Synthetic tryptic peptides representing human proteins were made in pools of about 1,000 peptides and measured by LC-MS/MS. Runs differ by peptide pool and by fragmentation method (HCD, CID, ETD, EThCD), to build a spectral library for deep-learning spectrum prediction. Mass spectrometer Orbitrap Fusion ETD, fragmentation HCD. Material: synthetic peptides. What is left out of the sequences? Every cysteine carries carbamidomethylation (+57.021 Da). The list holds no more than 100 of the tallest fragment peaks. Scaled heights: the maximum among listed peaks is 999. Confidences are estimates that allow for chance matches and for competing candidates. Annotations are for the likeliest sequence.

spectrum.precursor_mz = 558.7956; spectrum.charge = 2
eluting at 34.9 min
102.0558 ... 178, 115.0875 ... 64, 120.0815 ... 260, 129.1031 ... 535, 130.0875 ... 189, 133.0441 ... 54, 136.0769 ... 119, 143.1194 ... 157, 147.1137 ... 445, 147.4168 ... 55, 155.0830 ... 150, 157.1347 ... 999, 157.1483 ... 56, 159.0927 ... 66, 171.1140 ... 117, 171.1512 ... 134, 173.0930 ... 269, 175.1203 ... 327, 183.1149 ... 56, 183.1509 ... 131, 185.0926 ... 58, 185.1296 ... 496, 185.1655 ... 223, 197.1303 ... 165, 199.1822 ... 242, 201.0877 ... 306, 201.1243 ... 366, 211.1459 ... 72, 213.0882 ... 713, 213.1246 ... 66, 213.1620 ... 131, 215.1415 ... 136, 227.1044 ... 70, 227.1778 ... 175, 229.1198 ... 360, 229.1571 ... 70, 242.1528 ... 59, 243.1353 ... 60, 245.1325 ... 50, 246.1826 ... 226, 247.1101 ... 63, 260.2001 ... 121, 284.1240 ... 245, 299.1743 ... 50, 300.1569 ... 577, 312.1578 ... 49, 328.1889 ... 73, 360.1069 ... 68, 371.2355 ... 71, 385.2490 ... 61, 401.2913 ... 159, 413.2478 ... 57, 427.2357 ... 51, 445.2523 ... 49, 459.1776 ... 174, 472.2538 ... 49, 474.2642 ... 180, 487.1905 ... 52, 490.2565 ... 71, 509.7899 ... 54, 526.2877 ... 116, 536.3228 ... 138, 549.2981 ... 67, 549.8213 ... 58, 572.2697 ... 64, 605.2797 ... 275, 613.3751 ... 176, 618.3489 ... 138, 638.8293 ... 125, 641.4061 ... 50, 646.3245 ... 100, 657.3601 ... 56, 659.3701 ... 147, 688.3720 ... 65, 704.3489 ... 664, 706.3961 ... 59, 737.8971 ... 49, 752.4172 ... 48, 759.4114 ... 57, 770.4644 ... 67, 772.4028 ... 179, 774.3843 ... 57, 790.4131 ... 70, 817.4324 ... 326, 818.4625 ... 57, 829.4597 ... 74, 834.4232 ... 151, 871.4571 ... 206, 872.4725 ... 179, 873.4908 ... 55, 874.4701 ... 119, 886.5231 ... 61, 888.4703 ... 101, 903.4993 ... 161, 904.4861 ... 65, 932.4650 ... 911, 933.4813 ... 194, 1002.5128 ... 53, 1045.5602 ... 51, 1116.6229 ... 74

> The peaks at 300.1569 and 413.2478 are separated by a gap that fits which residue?
A gap of 113.0909 fits leucine or isoleucine (L/I), residue mass 113.0841.

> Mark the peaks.
y1 +K = 147.1137; y2 +V = 246.1826; y4 +ED = 490.2565; y5 +D = 605.2797; y6 +V = 704.3489; y7 +I = 817.4324; y8 +D = 932.4650; y9 +L = 1045.5602; b2 +AL = 185.1296; b3 +D = 300.1569; b4 +I = 413.2478; y1-H2O = 129.1031; y1-NH3 = 130.0875; y2-NH3 = 229.1571; a2 = 157.1347; a4 = 385.2490; internal DIV = 328.1889; internal DED = 360.1069; internal VDED = 459.1776; imm. E = 102.0558; y8 13C = 933.4813

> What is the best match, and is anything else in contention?
#1 ALDIVDEDVK 99%

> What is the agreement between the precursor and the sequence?
Error in ppm: +5.0 (calculated m/z 558.7928).